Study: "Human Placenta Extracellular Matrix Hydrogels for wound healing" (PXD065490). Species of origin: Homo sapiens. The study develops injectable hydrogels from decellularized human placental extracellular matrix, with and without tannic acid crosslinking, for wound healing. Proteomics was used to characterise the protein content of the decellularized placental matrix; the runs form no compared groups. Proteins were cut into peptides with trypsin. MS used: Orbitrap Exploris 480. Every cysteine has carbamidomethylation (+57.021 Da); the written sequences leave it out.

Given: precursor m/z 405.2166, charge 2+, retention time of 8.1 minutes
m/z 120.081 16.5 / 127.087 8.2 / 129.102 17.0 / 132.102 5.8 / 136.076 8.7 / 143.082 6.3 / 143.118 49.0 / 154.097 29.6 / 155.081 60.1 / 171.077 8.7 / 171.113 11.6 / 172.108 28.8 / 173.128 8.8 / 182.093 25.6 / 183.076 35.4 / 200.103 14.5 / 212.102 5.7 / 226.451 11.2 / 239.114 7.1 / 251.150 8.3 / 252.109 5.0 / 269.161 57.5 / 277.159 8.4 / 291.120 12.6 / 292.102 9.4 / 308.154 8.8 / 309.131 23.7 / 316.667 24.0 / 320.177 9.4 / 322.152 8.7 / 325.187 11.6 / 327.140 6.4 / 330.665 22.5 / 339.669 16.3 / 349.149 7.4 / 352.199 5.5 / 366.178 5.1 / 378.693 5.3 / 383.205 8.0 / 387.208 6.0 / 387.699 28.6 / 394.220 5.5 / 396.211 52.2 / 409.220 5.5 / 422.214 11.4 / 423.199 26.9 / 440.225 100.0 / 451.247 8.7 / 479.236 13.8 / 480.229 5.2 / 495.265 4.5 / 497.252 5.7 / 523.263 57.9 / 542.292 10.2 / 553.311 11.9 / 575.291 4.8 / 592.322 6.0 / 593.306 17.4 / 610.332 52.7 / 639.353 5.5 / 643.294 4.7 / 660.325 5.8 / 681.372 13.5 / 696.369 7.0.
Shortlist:
- QAGLGNHL - confident
Modifications: none | Share of listed intensity explained: 64% | From protein: Transforming growth factor-beta-induced protein ig-h3 (TGFBI, Q15582) | Taxon: Homo sapiens | Measured neutral mass: 808.419 Da | Cleavage: one end was not made by the enzyme | Stretches of unproven order: none
Ions assigned:
m/z 120.081 16.5 [unknown] / 127.087 8.2 [unknown] / 129.102 17.0 [unknown] / 132.102 5.8 [y1] / 136.076 8.7 [unknown] / 143.082 6.3 [unknown] / 143.118 49.0 [int GL-CO] / 154.097 29.6 [unknown] / 155.081 60.1 [unknown] / 171.077 8.7 [unknown] / 171.113 11.6 [int GL] / 172.108 28.8 [a2] / 173.128 8.8 [unknown] / 182.093 25.6 [b2-H2O] / 183.076 35.4 [b2-NH3] / 200.103 14.5 [b2] / 212.102 5.7 [y4-NH3++] / 226.451 11.2 [unknown] / 239.114 7.1 [b3-H2O] / 251.150 8.3 [y2-H2O] / 252.109 5.0 [int NH] / 269.161 57.5 [y2] / 277.159 8.4 [y5++] / 291.120 12.6 [unknown] / 292.102 9.4 [unknown] / 308.154 8.8 [unknown] / 309.131 23.7 [int GNH] / 316.667 24.0 [unknown] / 320.177 9.4 [unknown] / 322.152 8.7 [unknown] / 325.187 11.6 [unknown] / 327.140 6.4 [unknown] / 330.665 22.5 [b7-H2O++] / 339.669 16.3 [b7++] / 349.149 7.4 [unknown] / 352.199 5.5 [b4-H2O] / 366.178 5.1 [y3-NH3] / 378.693 5.3 [unknown] / 383.205 8.0 [y3] / 387.208 6.0 [unknown] / 387.699 28.6 [unknown] / 394.220 5.5 [unknown] / 396.211 52.2 [precursor-H2O++] / 409.220 5.5 [b5-H2O] / 422.214 11.4 [y4-H2O] / 423.199 26.9 [y4-NH3] / 440.225 100.0 [y4] / 451.247 8.7 [unknown] / 479.236 13.8 [unknown] / 480.229 5.2 [unknown] / 495.265 4.5 [unknown] / 497.252 5.7 [unknown] / 523.263 57.9 [b6-H2O] / 542.292 10.2 [unknown] / 553.311 11.9 [y5] / 575.291 4.8 [unknown] / 592.322 6.0 [unknown] / 593.306 17.4 [y6-NH3] / 610.332 52.7 [y6] / 639.353 5.5 [unknown] / 643.294 4.7 [unknown] / 660.325 5.8 [b7-H2O] / 681.372 13.5 [y7] / 696.369 7.0 [unknown].